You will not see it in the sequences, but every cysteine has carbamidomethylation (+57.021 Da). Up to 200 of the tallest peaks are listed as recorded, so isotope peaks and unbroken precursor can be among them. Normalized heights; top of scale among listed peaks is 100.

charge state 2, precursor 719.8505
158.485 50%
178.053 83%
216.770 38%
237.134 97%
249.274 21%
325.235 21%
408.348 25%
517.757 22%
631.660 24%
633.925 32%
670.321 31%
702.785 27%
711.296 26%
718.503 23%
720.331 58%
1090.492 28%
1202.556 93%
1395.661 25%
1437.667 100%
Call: VHLITCHNDMAK (0.90)
PTMs: only the fixed ones; Calculated mass: 1437.6857 Da; Cleavages seen: 3 of 11; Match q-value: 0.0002; Measured neutral mass: 1437.686 Da
Fragment assignments:
  237.13 b2
  670.32 y11(2+)
  1090.49 b9
  1202.56 y10

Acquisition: The sample is from Escherichia coli. The proteins underwent trypsin digestion. Acquisition instrument: Q Exactive Plus. Fragments with a clear isotope pattern were recalculated as singly charged ions.